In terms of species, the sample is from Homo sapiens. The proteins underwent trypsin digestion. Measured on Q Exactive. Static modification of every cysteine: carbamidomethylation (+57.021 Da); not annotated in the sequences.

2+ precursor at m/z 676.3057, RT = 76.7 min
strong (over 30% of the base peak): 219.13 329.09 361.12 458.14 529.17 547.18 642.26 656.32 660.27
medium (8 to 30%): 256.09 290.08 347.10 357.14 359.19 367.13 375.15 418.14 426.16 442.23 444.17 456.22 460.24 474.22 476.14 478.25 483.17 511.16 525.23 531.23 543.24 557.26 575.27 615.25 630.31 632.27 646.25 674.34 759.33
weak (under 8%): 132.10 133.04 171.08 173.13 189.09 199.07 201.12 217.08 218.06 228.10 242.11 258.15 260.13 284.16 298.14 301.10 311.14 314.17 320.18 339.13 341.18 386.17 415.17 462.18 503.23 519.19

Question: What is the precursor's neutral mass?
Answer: 1350.597 Da, i.e. (m/z − 1.00728) × 2.

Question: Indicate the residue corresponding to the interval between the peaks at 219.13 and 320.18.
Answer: The two peaks differ by 101.05; this matches threonine (T), residue mass 101.05.

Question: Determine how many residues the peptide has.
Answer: 13 amino acid residues.

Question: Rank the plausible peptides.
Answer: EGCEAIVDTGTSL
Estimated confidence: high, 99%

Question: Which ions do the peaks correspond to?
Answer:
- 529.17: b5-H2O
- 329.09: b3-H2O
- 547.18: b5
- 458.14: b4-H2O
- 660.27: b6
- 361.12: CEA internal
- 219.13: y2
- 642.26: b6-H2O
- 759.33: b7
- 575.27: y6-H2O
- 674.34: y7-H2O
- 347.10: b3
- 460.24: y5-H2O
- 359.19: y4-H2O
- 418.14: GCEA internal
- 375.15: DTGT internal
- 290.08: CE internal
- 632.27: a6
- 478.25: y5
- 476.14: b4
- 199.07: DT-H2O internal
- 217.08: DT internal
- 201.12: y2-H2O
- 132.10: y1
- 189.09: TS internal
- 519.19: a5
- 242.11: TGT-H2O internal
- 133.04: Imm-C(cam)
- 218.06: GC internal
- 314.17: EAI internal
- 320.18: y3
- 260.13: TGT internal
- 171.08: TS-H2O internal

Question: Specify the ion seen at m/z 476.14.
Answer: It is b4 at m/z 476.14: the first 4 residues (EGCE), charge 1+.

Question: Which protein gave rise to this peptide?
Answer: Cathepsin D (CTSD, P07339), residues 288 to 300.